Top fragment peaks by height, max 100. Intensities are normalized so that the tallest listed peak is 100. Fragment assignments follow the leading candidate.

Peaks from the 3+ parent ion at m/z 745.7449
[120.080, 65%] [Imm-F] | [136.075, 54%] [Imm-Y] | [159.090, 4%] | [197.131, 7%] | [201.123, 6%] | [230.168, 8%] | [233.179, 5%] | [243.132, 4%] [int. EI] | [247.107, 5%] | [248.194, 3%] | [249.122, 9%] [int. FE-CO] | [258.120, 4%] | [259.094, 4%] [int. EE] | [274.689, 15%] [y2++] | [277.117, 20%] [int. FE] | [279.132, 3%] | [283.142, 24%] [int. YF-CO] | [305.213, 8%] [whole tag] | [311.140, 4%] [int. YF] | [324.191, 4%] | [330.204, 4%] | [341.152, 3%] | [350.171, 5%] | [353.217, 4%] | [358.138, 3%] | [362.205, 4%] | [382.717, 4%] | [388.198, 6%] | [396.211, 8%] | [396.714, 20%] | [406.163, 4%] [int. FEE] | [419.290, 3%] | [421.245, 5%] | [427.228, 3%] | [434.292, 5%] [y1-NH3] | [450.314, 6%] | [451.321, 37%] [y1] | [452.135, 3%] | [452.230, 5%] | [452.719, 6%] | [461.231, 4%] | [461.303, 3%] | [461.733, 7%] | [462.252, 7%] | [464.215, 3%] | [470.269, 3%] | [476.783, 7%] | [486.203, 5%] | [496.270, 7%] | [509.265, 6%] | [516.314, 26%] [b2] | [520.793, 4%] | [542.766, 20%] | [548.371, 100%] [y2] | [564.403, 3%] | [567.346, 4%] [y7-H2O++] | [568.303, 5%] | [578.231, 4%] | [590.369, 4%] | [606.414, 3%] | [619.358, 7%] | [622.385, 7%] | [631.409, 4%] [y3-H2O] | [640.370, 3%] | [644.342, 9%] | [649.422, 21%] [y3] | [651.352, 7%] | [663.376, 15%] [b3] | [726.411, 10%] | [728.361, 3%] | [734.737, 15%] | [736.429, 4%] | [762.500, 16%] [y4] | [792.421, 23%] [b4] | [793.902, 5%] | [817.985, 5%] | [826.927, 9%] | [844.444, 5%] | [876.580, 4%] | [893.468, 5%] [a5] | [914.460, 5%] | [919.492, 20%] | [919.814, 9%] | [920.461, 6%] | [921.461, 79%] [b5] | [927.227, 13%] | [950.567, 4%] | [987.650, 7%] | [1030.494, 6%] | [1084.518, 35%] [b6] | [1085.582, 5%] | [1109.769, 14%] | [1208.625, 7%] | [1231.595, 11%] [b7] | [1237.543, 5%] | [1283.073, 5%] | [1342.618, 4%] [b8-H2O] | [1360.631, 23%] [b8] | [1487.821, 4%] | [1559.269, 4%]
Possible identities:
1. [+304.2071]-PNFEEYFEILTPK[+304.2071] (confidence 0.99)
PTMs: a TMTpro tag on the N-terminus and a TMTpro tag on K13; Calculated mass: 2234.2120 Da; Precursor error: +0.4 ppm; Explained intensity: 58%; Bond coverage: 11 of 12; Source protein: Guanylate cyclase soluble subunit alpha-1 (GUCY1A1, Q02108); Precursor neutral mass: 2234.213 Da; Order not fixed by the main ion series: P1-N2

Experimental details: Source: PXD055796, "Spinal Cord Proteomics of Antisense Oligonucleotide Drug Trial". Sample: Homo sapiens. Sample conditions: run type: fraction series; material: spinal cord tissue; extract: high-pH reversed-phase peptide fraction; fraction: 05. Digestion enzyme: trypsin. MS2 spectra: HCD, acquired on Orbitrap Astral.